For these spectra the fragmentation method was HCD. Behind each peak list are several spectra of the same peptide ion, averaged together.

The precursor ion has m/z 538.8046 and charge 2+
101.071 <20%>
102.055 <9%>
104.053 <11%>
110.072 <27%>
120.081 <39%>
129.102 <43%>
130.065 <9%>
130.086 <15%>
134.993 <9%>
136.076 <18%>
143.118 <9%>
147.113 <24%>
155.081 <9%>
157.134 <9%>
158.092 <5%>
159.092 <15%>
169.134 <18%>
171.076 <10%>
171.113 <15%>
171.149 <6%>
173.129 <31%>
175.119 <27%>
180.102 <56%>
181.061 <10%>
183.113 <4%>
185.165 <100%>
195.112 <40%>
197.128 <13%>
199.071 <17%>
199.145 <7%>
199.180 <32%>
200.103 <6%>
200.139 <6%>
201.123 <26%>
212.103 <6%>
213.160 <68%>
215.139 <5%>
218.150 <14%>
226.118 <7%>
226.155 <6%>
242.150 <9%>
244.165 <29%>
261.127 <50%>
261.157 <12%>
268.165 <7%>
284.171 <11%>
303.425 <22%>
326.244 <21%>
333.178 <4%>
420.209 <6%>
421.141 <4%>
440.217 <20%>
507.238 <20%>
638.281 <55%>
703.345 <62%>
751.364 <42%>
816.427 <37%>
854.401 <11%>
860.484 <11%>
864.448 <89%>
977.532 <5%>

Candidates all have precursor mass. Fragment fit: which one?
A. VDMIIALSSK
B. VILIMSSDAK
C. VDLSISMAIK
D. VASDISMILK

Final answer: B, VILIMSSDAK. Series b and y, matched ions: 2 for A, 11 for B, 2 for C and 3 for D.

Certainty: very high, 99%
Labelled peaks: imm M at 104.053, y1-H2O at 129.102, y1-NH3 at 130.086, y1 at 147.113, a2 at 185.165, y2-H2O at 200.139, y2-NH3 at 201.123, b2 at 213.160, y2 at 218.150, b3 at 326.244, y3 at 333.178, y4 at 420.209, internal MSSD at 421.141, y5 at 507.238, y6 at 638.281, y7 at 751.364, y8 at 864.448, y9 at 977.532